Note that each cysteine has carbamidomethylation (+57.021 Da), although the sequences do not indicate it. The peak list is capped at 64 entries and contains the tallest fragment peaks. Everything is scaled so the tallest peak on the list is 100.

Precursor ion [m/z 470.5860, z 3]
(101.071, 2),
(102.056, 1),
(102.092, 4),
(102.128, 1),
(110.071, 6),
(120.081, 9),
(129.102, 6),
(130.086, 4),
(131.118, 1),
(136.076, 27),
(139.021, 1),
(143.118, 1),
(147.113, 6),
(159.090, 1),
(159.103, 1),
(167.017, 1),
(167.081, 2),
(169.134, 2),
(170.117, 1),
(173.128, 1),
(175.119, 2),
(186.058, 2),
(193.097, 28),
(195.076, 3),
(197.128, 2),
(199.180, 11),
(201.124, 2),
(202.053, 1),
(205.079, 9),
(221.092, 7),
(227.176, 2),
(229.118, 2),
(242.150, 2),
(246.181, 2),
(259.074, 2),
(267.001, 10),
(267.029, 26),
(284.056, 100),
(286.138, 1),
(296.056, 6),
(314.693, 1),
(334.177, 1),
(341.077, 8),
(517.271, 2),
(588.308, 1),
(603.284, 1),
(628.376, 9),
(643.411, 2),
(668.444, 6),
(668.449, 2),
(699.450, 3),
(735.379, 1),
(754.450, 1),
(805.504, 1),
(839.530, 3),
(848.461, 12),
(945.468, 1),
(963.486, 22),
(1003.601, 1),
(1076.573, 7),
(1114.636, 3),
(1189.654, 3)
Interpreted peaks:
| m/z | ion |
|---|---|
| 193.097 | a2 |
| 136.076 | imm. Y |
| 963.486 | y8 |
| 848.461 | y7 |
| 628.376 | y5 |
| 221.092 | b2 |
| 1076.573 | y9 |
| 147.113 | y1 |
| 129.102 | y1-H2O |
| 130.086 | y1-NH3 |
| 1189.654 | y10 |
| 246.181 | y2 |
| 286.138 | internal-IDG |
| 102.056 | imm. E |
| 334.177 | b3 |
| 945.468 | y8-H2O |
| 314.693 | y5++ |
Call: GYLIDGYPREVK, almost certain, 99%
Precursor mass error: +0.8 ppm
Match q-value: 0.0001
Taxon: Danio rerio
Precursor neutral mass: 1408.736 Da

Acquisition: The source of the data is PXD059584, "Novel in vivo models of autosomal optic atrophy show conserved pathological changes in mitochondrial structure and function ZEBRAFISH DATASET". The origin of the sample is Danio rerio. Sample details: material: larval heads. Digestion enzyme: trypsin. The mass spectrometer used for acquisition was Q Exactive. Fragment m/z values are singly charged equivalents where a charge could be assigned, and as recorded otherwise.